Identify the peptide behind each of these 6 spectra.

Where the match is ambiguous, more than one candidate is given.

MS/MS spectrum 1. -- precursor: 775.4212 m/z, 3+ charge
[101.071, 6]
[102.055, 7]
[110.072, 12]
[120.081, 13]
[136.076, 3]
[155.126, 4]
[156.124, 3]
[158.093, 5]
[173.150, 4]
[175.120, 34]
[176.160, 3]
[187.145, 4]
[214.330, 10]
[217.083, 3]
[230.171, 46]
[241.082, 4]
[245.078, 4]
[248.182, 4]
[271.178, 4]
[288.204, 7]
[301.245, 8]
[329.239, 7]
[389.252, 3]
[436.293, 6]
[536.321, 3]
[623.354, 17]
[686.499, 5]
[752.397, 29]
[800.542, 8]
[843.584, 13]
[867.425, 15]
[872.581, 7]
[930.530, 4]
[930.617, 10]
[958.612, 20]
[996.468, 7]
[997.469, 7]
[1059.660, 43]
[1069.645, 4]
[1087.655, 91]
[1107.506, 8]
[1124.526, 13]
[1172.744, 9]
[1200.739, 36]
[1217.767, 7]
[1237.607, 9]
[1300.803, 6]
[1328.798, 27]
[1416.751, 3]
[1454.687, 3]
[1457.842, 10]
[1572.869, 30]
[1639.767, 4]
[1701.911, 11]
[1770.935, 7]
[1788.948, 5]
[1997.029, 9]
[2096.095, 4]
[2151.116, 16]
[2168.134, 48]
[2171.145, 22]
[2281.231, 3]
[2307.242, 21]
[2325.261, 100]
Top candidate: [+229.1629]-VK[+229.1629]GGASELQEDESFTLR, firm, 99%
Precursor error: -0.3 ppm
Protein's organism: Homo sapiens
Matched peaks:
[101.071, 6] = immonium Q
[102.055, 7] = immonium E
[110.072, 12] = none
[120.081, 13] = immonium F
[136.076, 3] = none
[155.126, 4] = none
[156.124, 3] = none
[158.093, 5] = y1-NH3
[173.150, 4] = none
[175.120, 34] = y1
[176.160, 3] = none
[187.145, 4] = none
[214.330, 10] = none
[217.083, 3] = int(SE)
[230.171, 46] = tag ion
[241.082, 4] = none
[245.078, 4] = int(ED)
[248.182, 4] = none
[271.178, 4] = y2-NH3
[288.204, 7] = y2
[301.245, 8] = a1
[329.239, 7] = b1
[389.252, 3] = y3
[436.293, 6] = b5^2
[536.321, 3] = y4
[623.354, 17] = y5
[686.499, 5] = b2
[752.397, 29] = y6
[800.542, 8] = b4
[843.584, 13] = none
[867.425, 15] = y7
[872.581, 7] = none
[930.530, 4] = none
[930.617, 10] = a6
[958.612, 20] = b6
[996.468, 7] = y8
[997.469, 7] = y8+i
[1059.660, 43] = a7
[1069.645, 4] = b7-H2O
[1087.655, 91] = b7
[1107.506, 8] = y9-NH3
[1124.526, 13] = y9
[1172.744, 9] = a8
[1200.739, 36] = b8
[1217.767, 7] = none
[1237.607, 9] = y10
[1300.803, 6] = a9
[1328.798, 27] = b9
[1416.751, 3] = none
[1454.687, 3] = none
[1457.842, 10] = b10
[1572.869, 30] = b11
[1639.767, 4] = none
[1701.911, 11] = b12
[1770.935, 7] = b13-H2O
[1788.948, 5] = b13
[1997.029, 9] = none
[2096.095, 4] = none
[2151.116, 16] = none
[2168.134, 48] = none
[2171.145, 22] = none
[2281.231, 3] = none
[2307.242, 21] = none
[2325.261, 100] = none

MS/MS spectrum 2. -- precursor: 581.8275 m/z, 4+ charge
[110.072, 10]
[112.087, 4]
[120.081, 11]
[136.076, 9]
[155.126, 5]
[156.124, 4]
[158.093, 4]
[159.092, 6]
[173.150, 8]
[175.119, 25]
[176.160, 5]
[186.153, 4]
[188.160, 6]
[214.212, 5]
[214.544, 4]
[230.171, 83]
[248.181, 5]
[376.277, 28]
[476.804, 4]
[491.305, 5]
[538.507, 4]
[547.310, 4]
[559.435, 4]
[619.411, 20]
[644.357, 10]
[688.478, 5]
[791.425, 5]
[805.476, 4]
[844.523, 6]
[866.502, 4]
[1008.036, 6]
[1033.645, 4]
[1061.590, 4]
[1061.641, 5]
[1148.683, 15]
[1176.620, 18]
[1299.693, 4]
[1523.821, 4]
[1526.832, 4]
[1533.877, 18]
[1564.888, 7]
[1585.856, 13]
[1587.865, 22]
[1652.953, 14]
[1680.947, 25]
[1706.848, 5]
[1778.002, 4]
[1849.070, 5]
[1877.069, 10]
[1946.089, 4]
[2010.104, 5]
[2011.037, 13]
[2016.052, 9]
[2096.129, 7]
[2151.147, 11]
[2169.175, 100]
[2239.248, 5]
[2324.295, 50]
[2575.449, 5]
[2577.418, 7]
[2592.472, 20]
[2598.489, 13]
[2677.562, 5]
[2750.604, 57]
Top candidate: [+229.1629]-K[+229.1629]ESEEDK[+229.1629]FPVC[+57.0215]IR, firm, 99%
Precursor error: -0.2 ppm
Protein's organism: Homo sapiens
Matched peaks:
[110.072, 10] = none
[112.087, 4] = immonium R-NH3
[120.081, 11] = immonium F
[136.076, 9] = none
[155.126, 5] = none
[156.124, 4] = none
[158.093, 4] = y1-NH3
[159.092, 6] = none
[173.150, 8] = none
[175.119, 25] = y1
[176.160, 5] = none
[186.153, 4] = none
[188.160, 6] = none
[214.212, 5] = none
[214.544, 4] = none
[230.171, 83] = tag ion
[248.181, 5] = none
[376.277, 28] = none
[476.804, 4] = none
[491.305, 5] = none
[538.507, 4] = none
[547.310, 4] = none
[559.435, 4] = a1
[619.411, 20] = none
[644.357, 10] = y5
[688.478, 5] = a2
[791.425, 5] = y6
[805.476, 4] = none
[844.523, 6] = none
[866.502, 4] = none
[1008.036, 6] = none
[1033.645, 4] = none
[1061.590, 4] = b5
[1061.641, 5] = none
[1148.683, 15] = y7
[1176.620, 18] = b6
[1299.693, 4] = none
[1523.821, 4] = none
[1526.832, 4] = none
[1533.877, 18] = b7
[1564.888, 7] = none
[1585.856, 13] = none
[1587.865, 22] = none
[1652.953, 14] = a8
[1680.947, 25] = b8
[1706.848, 5] = none
[1778.002, 4] = b9
[1849.070, 5] = a10
[1877.069, 10] = b10
[1946.089, 4] = none
[2010.104, 5] = none
[2011.037, 13] = none
[2016.052, 9] = none
[2096.129, 7] = none
[2151.147, 11] = none
[2169.175, 100] = none
[2239.248, 5] = none
[2324.295, 50] = prec
[2575.449, 5] = none
[2577.418, 7] = none
[2592.472, 20] = none
[2598.489, 13] = none
[2677.562, 5] = none
[2750.604, 57] = none

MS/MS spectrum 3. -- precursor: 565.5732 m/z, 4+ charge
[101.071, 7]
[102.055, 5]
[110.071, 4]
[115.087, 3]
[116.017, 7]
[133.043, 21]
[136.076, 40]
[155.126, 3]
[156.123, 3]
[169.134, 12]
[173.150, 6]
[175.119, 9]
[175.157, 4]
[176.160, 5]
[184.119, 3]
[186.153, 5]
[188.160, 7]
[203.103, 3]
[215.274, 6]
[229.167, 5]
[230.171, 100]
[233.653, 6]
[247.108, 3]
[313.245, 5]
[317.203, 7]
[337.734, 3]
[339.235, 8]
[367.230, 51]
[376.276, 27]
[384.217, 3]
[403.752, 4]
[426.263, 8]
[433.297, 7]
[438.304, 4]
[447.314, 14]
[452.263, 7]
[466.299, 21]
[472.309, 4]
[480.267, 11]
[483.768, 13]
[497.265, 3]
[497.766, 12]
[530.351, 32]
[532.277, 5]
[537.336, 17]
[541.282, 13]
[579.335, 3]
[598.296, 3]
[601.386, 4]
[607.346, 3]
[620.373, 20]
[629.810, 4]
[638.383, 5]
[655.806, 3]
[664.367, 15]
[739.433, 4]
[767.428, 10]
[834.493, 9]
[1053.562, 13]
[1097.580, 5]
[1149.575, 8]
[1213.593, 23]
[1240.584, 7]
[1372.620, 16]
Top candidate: [+229.1629]-HVATEYQENK[+229.1629]APGK[+229.1629], firm, 99%
Precursor error: +0.4 ppm
Protein's organism: Homo sapiens
Matched peaks:
[101.071, 7] = immonium Q
[102.055, 5] = immonium E
[110.071, 4] = immonium H
[115.087, 3] = none
[116.017, 7] = none
[133.043, 21] = none
[136.076, 40] = immonium Y
[155.126, 3] = none
[156.123, 3] = none
[169.134, 12] = none
[173.150, 6] = none
[175.119, 9] = none
[175.157, 4] = none
[176.160, 5] = none
[184.119, 3] = b1^2
[186.153, 5] = none
[188.160, 7] = none
[203.103, 3] = none
[215.274, 6] = none
[229.167, 5] = none
[230.171, 100] = tag ion
[233.653, 6] = b2^2
[247.108, 3] = none
[313.245, 5] = none
[317.203, 7] = none
[337.734, 3] = none
[339.235, 8] = a1
[367.230, 51] = b1
[376.276, 27] = y1
[384.217, 3] = b5^2
[403.752, 4] = none
[426.263, 8] = none
[433.297, 7] = y2
[438.304, 4] = a2
[447.314, 14] = none
[452.263, 7] = none
[466.299, 21] = b2
[472.309, 4] = none
[480.267, 11] = none
[483.768, 13] = none
[497.265, 3] = none
[497.766, 12] = none
[530.351, 32] = y3
[532.277, 5] = none
[537.336, 17] = b3
[541.282, 13] = none
[579.335, 3] = none
[598.296, 3] = none
[601.386, 4] = y4
[607.346, 3] = none
[620.373, 20] = b4-H2O
[629.810, 4] = none
[638.383, 5] = b4
[655.806, 3] = none
[664.367, 15] = none
[739.433, 4] = a5
[767.428, 10] = b5
[834.493, 9] = none
[1053.562, 13] = none
[1097.580, 5] = none
[1149.575, 8] = none
[1213.593, 23] = none
[1240.584, 7] = none
[1372.620, 16] = none

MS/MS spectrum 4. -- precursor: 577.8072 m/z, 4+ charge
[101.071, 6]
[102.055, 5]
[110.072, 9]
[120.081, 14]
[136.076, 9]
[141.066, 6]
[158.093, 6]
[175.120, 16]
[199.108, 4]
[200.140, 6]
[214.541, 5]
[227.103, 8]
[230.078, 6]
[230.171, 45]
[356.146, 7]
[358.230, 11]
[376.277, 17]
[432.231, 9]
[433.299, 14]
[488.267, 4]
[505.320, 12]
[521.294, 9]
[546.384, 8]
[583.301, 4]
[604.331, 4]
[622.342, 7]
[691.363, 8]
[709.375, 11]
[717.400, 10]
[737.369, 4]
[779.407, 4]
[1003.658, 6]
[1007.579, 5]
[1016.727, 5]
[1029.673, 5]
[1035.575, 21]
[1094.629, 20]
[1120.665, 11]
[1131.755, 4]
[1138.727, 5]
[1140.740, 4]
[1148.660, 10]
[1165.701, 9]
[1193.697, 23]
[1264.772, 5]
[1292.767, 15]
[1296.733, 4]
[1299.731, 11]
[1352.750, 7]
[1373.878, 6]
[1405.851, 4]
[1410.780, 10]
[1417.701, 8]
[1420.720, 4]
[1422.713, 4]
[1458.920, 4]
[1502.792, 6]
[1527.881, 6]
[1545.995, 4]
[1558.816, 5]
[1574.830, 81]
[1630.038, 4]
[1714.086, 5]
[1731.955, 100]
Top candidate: [+229.1629]-QYTSPEEIDAQLQAEK[+229.1629], good, 90%
Precursor error: -0.1 ppm
Protein's organism: Homo sapiens
Matched peaks:
[101.071, 6] = immonium Q
[102.055, 5] = immonium E
[110.072, 9] = none
[120.081, 14] = none
[136.076, 9] = immonium Y
[141.066, 6] = none
[158.093, 6] = none
[175.120, 16] = none
[199.108, 4] = none
[200.140, 6] = none
[214.541, 5] = none
[227.103, 8] = none
[230.078, 6] = none
[230.171, 45] = tag ion
[356.146, 7] = none
[358.230, 11] = b1
[376.277, 17] = y1
[432.231, 9] = none
[433.299, 14] = none
[488.267, 4] = none
[505.320, 12] = y2
[521.294, 9] = b2
[546.384, 8] = none
[583.301, 4] = none
[604.331, 4] = b3-H2O
[622.342, 7] = b3
[691.363, 8] = b4-H2O
[709.375, 11] = b4
[717.400, 10] = none
[737.369, 4] = none
[779.407, 4] = none
[1003.658, 6] = none
[1007.579, 5] = none
[1016.727, 5] = none
[1029.673, 5] = none
[1035.575, 21] = none
[1094.629, 20] = none
[1120.665, 11] = none
[1131.755, 4] = none
[1138.727, 5] = none
[1140.740, 4] = none
[1148.660, 10] = none
[1165.701, 9] = none
[1193.697, 23] = none
[1264.772, 5] = none
[1292.767, 15] = none
[1296.733, 4] = none
[1299.731, 11] = none
[1352.750, 7] = none
[1373.878, 6] = none
[1405.851, 4] = none
[1410.780, 10] = none
[1417.701, 8] = none
[1420.720, 4] = none
[1422.713, 4] = none
[1458.920, 4] = none
[1502.792, 6] = y11
[1527.881, 6] = none
[1545.995, 4] = none
[1558.816, 5] = none
[1574.830, 81] = none
[1630.038, 4] = none
[1714.086, 5] = none
[1731.955, 100] = none

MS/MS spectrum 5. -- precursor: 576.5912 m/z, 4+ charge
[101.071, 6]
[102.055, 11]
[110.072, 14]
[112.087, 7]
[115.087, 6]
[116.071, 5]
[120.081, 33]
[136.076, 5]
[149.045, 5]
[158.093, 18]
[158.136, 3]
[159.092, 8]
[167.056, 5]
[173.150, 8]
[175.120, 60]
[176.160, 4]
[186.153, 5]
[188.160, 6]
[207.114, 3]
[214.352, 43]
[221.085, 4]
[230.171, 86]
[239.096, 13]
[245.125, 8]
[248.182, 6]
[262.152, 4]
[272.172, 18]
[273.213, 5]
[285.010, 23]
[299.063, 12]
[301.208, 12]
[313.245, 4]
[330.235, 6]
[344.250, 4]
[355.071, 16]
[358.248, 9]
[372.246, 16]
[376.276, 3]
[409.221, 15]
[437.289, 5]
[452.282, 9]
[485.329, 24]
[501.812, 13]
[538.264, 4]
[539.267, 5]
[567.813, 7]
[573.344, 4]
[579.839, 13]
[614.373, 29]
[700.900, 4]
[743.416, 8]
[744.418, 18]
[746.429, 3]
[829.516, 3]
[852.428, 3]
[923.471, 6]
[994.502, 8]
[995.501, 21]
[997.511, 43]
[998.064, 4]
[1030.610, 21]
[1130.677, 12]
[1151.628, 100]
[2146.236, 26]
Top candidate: [+229.1629]-QK[+229.1629]WEQIEGNSK[+229.1629]LR, good, 90%
Precursor error: -0.4 ppm
Protein's organism: Homo sapiens
Matched peaks:
[101.071, 6] = immonium Q
[102.055, 11] = immonium E
[110.072, 14] = none
[112.087, 7] = immonium R-NH3
[115.087, 6] = none
[116.071, 5] = none
[120.081, 33] = none
[136.076, 5] = none
[149.045, 5] = none
[158.093, 18] = y1-NH3
[158.136, 3] = none
[159.092, 8] = immonium W
[167.056, 5] = none
[173.150, 8] = none
[175.120, 60] = y1
[176.160, 4] = none
[186.153, 5] = none
[188.160, 6] = none
[207.114, 3] = none
[214.352, 43] = none
[221.085, 4] = none
[230.171, 86] = tag ion
[239.096, 13] = none
[245.125, 8] = none
[248.182, 6] = none
[262.152, 4] = none
[272.172, 18] = none
[273.213, 5] = none
[285.010, 23] = none
[299.063, 12] = none
[301.208, 12] = none
[313.245, 4] = none
[330.235, 6] = a1
[344.250, 4] = none
[355.071, 16] = none
[358.248, 9] = b2^2
[372.246, 16] = none
[376.276, 3] = none
[409.221, 15] = none
[437.289, 5] = none
[452.282, 9] = y6^2
[485.329, 24] = none
[501.812, 13] = none
[538.264, 4] = none
[539.267, 5] = none
[567.813, 7] = none
[573.344, 4] = y8^2
[579.839, 13] = b5^2
[614.373, 29] = none
[700.900, 4] = b7^2
[743.416, 8] = none
[744.418, 18] = none
[746.429, 3] = none
[829.516, 3] = y5-NH3
[852.428, 3] = none
[923.471, 6] = none
[994.502, 8] = none
[995.501, 21] = none
[997.511, 43] = none
[998.064, 4] = none
[1030.610, 21] = b4
[1130.677, 12] = none
[1151.628, 100] = none
[2146.236, 26] = none

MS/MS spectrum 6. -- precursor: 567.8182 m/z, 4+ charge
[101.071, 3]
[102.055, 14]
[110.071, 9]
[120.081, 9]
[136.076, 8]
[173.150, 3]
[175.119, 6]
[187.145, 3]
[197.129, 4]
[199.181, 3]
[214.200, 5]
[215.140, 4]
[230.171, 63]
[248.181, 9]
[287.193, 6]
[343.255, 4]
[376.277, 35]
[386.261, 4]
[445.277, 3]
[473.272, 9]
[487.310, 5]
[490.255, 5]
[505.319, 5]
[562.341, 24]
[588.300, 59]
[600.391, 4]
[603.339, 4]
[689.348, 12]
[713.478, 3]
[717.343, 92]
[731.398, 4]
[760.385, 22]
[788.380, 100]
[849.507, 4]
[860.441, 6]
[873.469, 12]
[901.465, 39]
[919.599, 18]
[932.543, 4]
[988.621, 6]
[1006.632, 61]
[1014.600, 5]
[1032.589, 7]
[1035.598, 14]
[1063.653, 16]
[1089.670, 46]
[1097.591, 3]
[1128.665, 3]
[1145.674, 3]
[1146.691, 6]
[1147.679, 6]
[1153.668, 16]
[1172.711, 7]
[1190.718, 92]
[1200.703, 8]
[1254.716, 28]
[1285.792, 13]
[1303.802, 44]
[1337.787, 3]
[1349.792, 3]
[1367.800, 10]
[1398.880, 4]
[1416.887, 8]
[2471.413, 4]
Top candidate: [+229.1629]-GWDEALLTM[+15.9949]SK[+229.1629]GEK[+229.1629], firm, 99%
Precursor error: -0.1 ppm
Protein's organism: Homo sapiens
Matched peaks:
[101.071, 3] = none
[102.055, 14] = immonium E
[110.071, 9] = none
[120.081, 9] = none
[136.076, 8] = none
[173.150, 3] = none
[175.119, 6] = none
[187.145, 3] = int(LT-CO)
[197.129, 4] = int(LT-H2O)
[199.181, 3] = none
[214.200, 5] = none
[215.140, 4] = int(LT)
[230.171, 63] = tag ion
[248.181, 9] = none
[287.193, 6] = b1
[343.255, 4] = none
[376.277, 35] = y1
[386.261, 4] = none
[445.277, 3] = a2
[473.272, 9] = b2
[487.310, 5] = y2-H2O
[490.255, 5] = none
[505.319, 5] = y2
[562.341, 24] = y3
[588.300, 59] = b3
[600.391, 4] = none
[603.339, 4] = none
[689.348, 12] = a4
[713.478, 3] = none
[717.343, 92] = b4
[731.398, 4] = none
[760.385, 22] = a5
[788.380, 100] = b5
[849.507, 4] = none
[860.441, 6] = none
[873.469, 12] = b12-H2O^2
[901.465, 39] = b6
[919.599, 18] = y4
[932.543, 4] = none
[988.621, 6] = y5-H2O
[1006.632, 61] = y5
[1014.600, 5] = none
[1032.589, 7] = none
[1035.598, 14] = none
[1063.653, 16] = none
[1089.670, 46] = y6-CH4SO
[1097.591, 3] = b8-H2O
[1128.665, 3] = none
[1145.674, 3] = none
[1146.691, 6] = none
[1147.679, 6] = none
[1153.668, 16] = y6
[1172.711, 7] = none
[1190.718, 92] = y7-CH4SO
[1200.703, 8] = none
[1254.716, 28] = y7
[1285.792, 13] = none
[1303.802, 44] = y8-CH4SO
[1337.787, 3] = none
[1349.792, 3] = y8-H2O
[1367.800, 10] = y8
[1398.880, 4] = none
[1416.887, 8] = y9-CH4SO
[2471.413, 4] = none

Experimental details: The specimen is from Homo sapiens. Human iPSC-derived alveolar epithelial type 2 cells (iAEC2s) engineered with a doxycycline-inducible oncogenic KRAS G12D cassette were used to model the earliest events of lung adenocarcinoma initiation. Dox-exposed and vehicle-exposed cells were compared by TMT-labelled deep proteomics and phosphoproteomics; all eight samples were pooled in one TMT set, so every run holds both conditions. Proteolysis: trypsin. Run on Q Exactive HF-X. Fragments with a clear isotope pattern were recalculated as singly charged ions.